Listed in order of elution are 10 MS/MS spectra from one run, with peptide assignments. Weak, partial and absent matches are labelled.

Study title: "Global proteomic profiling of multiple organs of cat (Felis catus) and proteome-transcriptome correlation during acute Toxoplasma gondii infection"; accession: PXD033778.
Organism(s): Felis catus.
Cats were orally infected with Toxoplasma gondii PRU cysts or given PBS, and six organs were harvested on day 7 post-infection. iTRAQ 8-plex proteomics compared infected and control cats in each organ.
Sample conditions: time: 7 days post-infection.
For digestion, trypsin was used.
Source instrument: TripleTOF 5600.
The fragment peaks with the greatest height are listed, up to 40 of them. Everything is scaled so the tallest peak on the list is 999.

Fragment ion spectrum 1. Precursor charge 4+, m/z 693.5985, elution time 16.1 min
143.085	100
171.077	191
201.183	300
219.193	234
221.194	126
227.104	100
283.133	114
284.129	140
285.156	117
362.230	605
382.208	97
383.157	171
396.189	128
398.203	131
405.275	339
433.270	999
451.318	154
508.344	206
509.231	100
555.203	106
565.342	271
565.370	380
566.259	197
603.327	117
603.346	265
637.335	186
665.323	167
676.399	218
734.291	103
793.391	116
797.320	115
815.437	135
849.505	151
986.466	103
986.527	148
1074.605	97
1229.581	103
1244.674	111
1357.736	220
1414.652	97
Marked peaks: no ion series assigned
Potential peptides: unknown

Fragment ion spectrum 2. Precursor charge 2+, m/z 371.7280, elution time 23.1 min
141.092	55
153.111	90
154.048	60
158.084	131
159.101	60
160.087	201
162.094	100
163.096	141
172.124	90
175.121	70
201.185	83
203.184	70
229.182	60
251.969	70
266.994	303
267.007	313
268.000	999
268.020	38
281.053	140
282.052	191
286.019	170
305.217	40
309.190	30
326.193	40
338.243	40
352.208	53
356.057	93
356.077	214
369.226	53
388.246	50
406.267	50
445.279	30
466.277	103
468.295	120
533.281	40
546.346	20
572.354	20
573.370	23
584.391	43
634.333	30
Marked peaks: no ion series assigned
Potential peptides: none found

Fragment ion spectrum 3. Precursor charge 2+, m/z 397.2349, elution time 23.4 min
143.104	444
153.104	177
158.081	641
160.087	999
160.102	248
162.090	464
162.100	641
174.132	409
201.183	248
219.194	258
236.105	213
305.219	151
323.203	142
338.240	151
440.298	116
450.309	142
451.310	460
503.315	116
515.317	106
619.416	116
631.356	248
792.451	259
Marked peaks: no ion series assigned
Potential peptides: unidentified

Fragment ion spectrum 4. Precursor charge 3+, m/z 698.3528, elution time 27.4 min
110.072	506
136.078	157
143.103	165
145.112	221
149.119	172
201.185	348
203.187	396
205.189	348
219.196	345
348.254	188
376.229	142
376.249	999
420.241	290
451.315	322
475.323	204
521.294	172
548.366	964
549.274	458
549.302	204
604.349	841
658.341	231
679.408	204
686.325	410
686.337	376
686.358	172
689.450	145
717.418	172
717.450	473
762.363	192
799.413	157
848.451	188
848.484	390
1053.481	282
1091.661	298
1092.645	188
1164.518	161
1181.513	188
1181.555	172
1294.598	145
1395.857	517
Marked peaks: 110.07 = imm(H) | 136.08 = imm(Y) | 420.24 = b1 | 521.29 = a2 | 549.27 = b2 | 658.34 = a3 | 686.34 = b3 | 762.36 = y6 | 799.41 = b4 | 1053.48 = y8 | 1164.52 = y9-NH3 | 1181.56 = y9 | 1294.60 = y10
Potential peptides:
- (itraq8)-DEHLLQYQEVC(cam)AQR - 0.65

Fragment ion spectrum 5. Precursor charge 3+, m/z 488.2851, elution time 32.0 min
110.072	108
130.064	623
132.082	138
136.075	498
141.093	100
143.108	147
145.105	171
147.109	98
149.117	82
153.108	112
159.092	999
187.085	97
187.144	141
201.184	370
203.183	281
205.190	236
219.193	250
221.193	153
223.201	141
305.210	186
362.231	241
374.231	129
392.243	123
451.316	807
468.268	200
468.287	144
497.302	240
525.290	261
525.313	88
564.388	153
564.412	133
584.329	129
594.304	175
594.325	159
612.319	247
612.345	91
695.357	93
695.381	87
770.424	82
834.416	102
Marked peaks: 136.08 = imm(Y) | 159.09 = imm(W) | 305.21 = cleaved tag | 362.23 = b1 | 451.32 = y1 | 497.30 = a2 | 525.29 = b2 | 564.41 = y2 | 584.33 = a3 | 594.33 = b3-H2O | 612.32 = b3 | 695.36 = b4-H2O
Potential peptides:
- (itraq8)-GYSTWLK(itraq8) - 0.65

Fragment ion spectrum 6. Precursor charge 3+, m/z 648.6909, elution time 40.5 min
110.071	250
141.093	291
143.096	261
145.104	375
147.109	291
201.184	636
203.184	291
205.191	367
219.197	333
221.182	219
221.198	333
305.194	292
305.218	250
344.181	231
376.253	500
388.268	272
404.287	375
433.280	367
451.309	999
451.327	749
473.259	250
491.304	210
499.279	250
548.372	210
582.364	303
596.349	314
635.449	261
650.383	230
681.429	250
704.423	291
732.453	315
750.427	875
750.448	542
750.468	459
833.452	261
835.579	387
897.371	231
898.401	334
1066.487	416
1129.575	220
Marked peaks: no ion series assigned
Potential peptides: none found

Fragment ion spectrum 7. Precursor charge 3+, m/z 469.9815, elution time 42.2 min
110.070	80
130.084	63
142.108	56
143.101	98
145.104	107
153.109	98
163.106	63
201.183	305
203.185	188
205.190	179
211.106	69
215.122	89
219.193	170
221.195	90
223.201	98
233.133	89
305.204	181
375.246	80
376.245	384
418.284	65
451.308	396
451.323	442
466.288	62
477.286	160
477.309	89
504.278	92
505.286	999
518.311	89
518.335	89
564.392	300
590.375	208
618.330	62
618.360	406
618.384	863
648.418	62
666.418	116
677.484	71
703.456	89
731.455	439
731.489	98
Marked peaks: 376.25 = b1 | 451.32 = y1 | 477.29 = a2 | 505.29 = b2 | 564.39 = y2 | 590.38 = a3 | 618.38 = b3 | 677.48 = y3 | 703.46 = a4 | 731.46 = b4
Potential peptides:
- (itraq8)-AELLLLK(itraq8) - 0.75

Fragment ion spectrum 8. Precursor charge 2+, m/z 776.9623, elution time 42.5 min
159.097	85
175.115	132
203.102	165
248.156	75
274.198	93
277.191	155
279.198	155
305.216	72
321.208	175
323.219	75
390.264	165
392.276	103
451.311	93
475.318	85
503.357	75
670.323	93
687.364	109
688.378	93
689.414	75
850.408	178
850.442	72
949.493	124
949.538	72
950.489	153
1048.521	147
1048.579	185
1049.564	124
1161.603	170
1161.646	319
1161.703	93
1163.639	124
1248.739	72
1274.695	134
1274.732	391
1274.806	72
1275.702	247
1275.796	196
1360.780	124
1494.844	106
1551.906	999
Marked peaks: no ion series assigned
Potential peptides: no confident match

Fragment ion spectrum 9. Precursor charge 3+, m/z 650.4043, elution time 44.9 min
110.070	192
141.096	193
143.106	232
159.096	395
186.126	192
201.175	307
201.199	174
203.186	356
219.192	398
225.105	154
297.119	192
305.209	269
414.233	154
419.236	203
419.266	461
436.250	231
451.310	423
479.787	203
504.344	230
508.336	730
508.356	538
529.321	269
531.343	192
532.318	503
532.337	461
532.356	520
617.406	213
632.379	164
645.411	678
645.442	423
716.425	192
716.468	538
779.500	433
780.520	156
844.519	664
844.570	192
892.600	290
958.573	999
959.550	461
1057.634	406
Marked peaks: 451.31 = y1 | 504.34 = a2 | 508.34 = y2 | 532.34 = b2 | 645.41 = b3 | 716.47 = b4 | 779.50 = y5 | 844.52 = b5 | 958.57 = b6 | 1057.63 = b7
Potential peptides:
- (itraq8)-NLLAQNVLGTLGK(itraq8) - 0.98
Calculated mass: 1948.1931 Da
Share of listed intensity explained: 40%
Bonds covered: 9 of 12
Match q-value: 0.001

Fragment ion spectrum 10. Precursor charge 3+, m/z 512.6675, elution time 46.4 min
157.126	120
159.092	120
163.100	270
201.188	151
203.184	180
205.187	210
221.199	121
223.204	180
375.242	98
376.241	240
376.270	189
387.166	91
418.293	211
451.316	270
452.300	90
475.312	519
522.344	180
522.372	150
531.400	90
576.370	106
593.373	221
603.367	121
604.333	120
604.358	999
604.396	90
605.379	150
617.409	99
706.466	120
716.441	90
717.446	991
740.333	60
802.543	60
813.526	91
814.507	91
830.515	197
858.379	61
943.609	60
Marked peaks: 451.32 = y1 | 475.31 = b2 | 522.34 = y7-H2O^2 | 576.37 = a3 | 604.36 = b3 | 706.47 = y4 | 717.45 = b4 | 802.54 = y5-NH3 | 830.52 = b5 | 943.61 = b6
Potential peptides:
- (itraq8)-AVELLLAAK(itraq8) - 0.90
Calculated mass: 1534.9908 Da
Share of listed intensity explained: 49%
Bonds covered: 6 of 8
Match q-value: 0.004